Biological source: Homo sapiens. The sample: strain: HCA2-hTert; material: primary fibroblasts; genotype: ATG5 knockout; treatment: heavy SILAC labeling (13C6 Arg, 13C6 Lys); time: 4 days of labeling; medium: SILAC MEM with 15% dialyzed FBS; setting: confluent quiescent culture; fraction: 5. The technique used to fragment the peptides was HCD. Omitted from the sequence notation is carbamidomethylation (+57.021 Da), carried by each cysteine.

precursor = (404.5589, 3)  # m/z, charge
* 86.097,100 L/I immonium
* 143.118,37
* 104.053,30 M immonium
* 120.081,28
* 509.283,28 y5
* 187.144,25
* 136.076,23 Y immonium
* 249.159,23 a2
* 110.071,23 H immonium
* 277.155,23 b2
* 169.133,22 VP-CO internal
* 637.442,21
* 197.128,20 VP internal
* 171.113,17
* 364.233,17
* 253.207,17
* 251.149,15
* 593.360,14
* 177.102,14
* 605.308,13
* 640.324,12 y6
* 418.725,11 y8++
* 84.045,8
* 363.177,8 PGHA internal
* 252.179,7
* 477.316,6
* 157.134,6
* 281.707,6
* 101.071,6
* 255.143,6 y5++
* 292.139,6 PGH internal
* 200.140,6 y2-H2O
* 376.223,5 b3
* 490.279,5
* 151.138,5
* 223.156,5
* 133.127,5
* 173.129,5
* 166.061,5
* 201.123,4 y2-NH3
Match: LYVPVMPGHAK
Est. probability: 90%
Modified residues: none
Calculated monoisotopic mass: 1210.6533 Da
Mass error: +1.3 ppm
Share of listed intensity explained: 55%
Measured neutral mass: 1210.655 Da